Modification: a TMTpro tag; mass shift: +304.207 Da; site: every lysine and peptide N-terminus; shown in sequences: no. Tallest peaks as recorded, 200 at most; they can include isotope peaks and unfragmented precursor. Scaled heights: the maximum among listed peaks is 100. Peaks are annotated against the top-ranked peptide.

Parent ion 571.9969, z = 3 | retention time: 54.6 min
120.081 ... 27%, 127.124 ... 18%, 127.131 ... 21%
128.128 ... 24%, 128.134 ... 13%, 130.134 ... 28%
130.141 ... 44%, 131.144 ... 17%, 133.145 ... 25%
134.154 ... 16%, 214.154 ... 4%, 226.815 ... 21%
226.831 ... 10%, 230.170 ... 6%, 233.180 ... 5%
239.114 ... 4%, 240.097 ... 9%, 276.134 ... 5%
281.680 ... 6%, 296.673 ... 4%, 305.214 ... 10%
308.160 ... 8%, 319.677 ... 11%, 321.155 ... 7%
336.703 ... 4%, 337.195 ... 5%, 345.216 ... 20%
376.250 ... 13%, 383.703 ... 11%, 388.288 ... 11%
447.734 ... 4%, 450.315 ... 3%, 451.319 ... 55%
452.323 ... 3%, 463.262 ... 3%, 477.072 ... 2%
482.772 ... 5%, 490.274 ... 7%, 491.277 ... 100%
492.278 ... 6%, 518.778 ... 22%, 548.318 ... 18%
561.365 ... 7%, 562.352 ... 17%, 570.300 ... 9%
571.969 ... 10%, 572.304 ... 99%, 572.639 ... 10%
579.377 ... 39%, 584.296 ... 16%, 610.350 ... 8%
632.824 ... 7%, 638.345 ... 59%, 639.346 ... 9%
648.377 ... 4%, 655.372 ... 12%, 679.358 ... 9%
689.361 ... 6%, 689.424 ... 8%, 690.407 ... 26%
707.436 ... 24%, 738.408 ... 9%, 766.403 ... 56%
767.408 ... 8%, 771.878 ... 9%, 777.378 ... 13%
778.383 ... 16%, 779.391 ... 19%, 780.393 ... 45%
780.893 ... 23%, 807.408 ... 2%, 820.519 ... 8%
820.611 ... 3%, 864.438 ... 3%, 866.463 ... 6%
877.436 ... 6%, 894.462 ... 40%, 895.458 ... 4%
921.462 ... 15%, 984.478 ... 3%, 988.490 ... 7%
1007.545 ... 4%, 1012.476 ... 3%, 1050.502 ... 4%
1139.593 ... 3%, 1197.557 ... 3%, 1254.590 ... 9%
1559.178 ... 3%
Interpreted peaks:
| m/z | ion |
|---|---|
| 451.319 | y1 |
| 579.377 | y2 |
| 707.436 | y3 |
| 820.519 | y4 |
| 376.250 | b1 |
| 491.277 | b2 |
| 638.345 | b3 |
| 766.403 | b4 |
| 894.462 | b5 |
| 1007.545 | b6 |
| 561.365 | y2-H2O |
| 562.352 | y2-NH3 |
| 281.680 | y2-NH3++ |
| 689.424 | y3-H2O |
| 690.407 | y3-NH3 |
| 877.436 | b5-NH3 |
| 610.350 | a3 |
| 738.408 | a4 |
| 866.463 | a5 |
| 276.134 | internal FQ |
| 120.081 | immonium F |
| 305.214 | intact tag |
| 127.124 | reporter ion |
| 127.131 | reporter ion |
| 128.128 | reporter ion |
| 128.134 | reporter ion |
| 130.134 | reporter ion |
| 130.141 | reporter ion |
| 131.144 | reporter ion |
| 133.145 | reporter ion |
| 134.154 | reporter ion |
| 452.323 | y1 isotope |
| 492.278 | b2 isotope |
| 639.346 | b3 isotope |
| 767.408 | b4 isotope |
| 895.458 | b5 isotope |
Likeliest peptide: ADFQQIQQK [99%]
PTMs: only the fixed ones; Elemental formula: C64[13C]14H126N16[15N]4O22; Intensity explained: 58%; Protein: Adventurous gliding motility protein U (Bd2374, Q6MKL4); Position in protein: 541-549; Species: Bdellovibrio bacteriovorus

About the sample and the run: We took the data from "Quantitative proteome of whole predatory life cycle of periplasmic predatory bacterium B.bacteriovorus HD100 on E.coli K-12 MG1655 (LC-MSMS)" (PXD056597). Material from Bdellovibrio bacteriovorus HD100 was analysed. Sample conditions: strain: HD100 and K-12 MG1655; material: cell pellet; genotype: wild type; medium: Ca/HEPES buffer. Proteins were digested with trypsin. Analysis was carried out on Orbitrap Fusion Lumos.